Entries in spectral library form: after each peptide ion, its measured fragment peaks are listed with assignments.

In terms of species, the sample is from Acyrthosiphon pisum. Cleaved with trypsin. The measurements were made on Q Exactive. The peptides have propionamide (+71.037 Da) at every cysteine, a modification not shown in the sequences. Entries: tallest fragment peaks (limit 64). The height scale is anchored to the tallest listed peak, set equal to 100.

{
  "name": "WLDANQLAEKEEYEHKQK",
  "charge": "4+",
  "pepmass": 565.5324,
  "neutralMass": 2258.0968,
  "Mz": [159.0757,159.0907,160.0751,161.0912,168.0776,170.0592,171.0757,173.0911,175.1183,185.0909,187.0705,187.0860,189.0861,199.1065,200.1425,201.0853,201.1221,215.1380,226.0817,227.1532,229.1176,239.1496,240.1330,242.1120,243.1086,255.1478,257.1587,258.1434,266.1598,272.1749,275.1701,276.1531,283.1425,289.1602,300.1689,301.1128,380.1581,389.2375,398.1692,403.2648,429.1670,454.2015,458.2220,469.2051,502.3203,540.3237,551.2561,567.2850,583.2487,595.2812,596.2747,600.2745,711.3080,832.4232,852.3458,909.3586,944.4211,961.4587,962.4781,1022.4489,1072.5001,1073.4865,1090.5085,1418.6870],
  "h": [35.5,100.0,8.7,27.9,9.9,96.2,33.2,10.9,9.4,13.6,12.8,14.3,30.5,10.1,34.5,9.9,11.7,11.2,13.8,10.6,15.6,8.9,37.3,9.0,19.6,67.5,19.3,39.4,11.8,62.5,20.1,10.1,13.6,49.1,12.6,11.9,8.7,22.4,13.5,18.4,14.4,9.9,9.1,12.1,9.1,19.0,12.1,10.3,13.2,11.0,8.9,8.9,14.0,16.4,8.9,41.5,8.9,10.5,8.9,20.8,9.0,11.0,18.2,9.4],
  "ion": ["","imm W","","","","","","","","","","","","","","","","","","","","","","","","","y2-H2O","y2-NH3","","a2","y2","","","","b2","internal DAN","","","","y3","","","internal AEKE","","","y4","","","b5-NH3","","","b5","b6-NH3","y6","","","","y7","","","y8-H2O","y8-NH3","y8","y11"]
}
Est. probability: 99%

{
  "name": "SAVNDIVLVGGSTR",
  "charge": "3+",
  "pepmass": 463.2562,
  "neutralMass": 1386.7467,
  "Mz": [102.0549,110.0713,120.0806,129.1019,131.0811,157.0490,158.0916,159.0759,167.0548,175.1183,185.1642,201.1228,203.0901,213.1225,213.1588,214.1182,215.1246,229.1169,230.0764,234.0535,258.1434,259.1398,296.1491,304.0672,324.1445,329.1439,343.1599,344.0902,345.0940,357.0626,359.0270,361.0242,363.1962,397.2061,400.1807,414.2319,420.2188,429.0861,430.0874,431.0830,442.2327,452.1764,460.2107,466.1920,469.2020,470.1855,477.2398,483.2187,487.2129,555.2817,565.2605,572.2993,576.3083,582.2859,583.2734,600.2967,601.3079,654.3515,681.3534,682.3422,688.3570,689.3903,699.3638,788.4590],
  "h": [3.2,5.6,8.4,10.8,18.0,16.6,4.9,12.2,5.0,10.7,17.4,3.1,2.2,2.1,7.6,3.6,15.1,2.1,6.8,2.2,6.6,4.5,2.6,2.1,4.3,10.8,9.7,2.5,2.5,3.9,24.0,9.6,2.7,2.6,2.1,2.1,16.8,5.4,8.3,4.3,5.5,2.9,5.8,2.3,5.6,4.4,100.0,3.5,13.1,2.4,2.9,3.4,42.7,8.4,5.9,10.1,3.8,2.8,2.6,2.6,3.4,24.6,7.1,6.2],
  "ion": ["","","","","a2","","y1-NH3","b2","","y1","internal IV-CO","internal DI-CO","","","internal IV","internal VN","","internal DI","internal ND","","b3","y2-NH3","","","","internal VND","internal NDI","","","","","","y3","","internal AVND","","y4","","","","","","y5-NH3","","b5-H2O","b5-NH3","y5","","b5","","","a6","y6","b6-H2O","b6-NH3","b6","","","b7-H2O","b7-NH3","","y7","b7","y8"]
}
Est. probability: 99%